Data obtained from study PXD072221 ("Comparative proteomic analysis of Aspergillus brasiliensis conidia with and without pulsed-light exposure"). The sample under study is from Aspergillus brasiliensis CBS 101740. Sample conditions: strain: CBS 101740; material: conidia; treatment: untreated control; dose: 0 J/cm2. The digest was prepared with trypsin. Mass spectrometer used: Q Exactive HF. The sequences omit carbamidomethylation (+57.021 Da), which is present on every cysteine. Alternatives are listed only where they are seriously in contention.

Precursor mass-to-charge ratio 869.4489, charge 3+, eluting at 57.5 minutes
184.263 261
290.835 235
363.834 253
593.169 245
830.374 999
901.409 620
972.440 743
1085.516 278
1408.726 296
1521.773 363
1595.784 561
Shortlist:
- STITTLAWHPNSVLLAAGSTDSHAR, 0.90
PTMs: none | Calculated mass: 2605.3249 Da | Matched intensity: 80% | Bond coverage: 6 of 24 | Source protein: Actin-related protein 2/3 complex subunit (ASPBRDRAFT_128245, A0A1L9UGM6) | Observed mass: 2605.325 Da | Order not fixed by the main ion series: S1-H9, P10-V13, G18-R25
Fragment assignments:
184.263 261 ?
290.835 235 ?
363.834 253 ?
593.169 245 ?
830.374 999 y8
901.409 620 y9
972.440 743 y10
1085.516 278 y11
1408.726 296 b13
1521.773 363 b14
1595.784 561 y16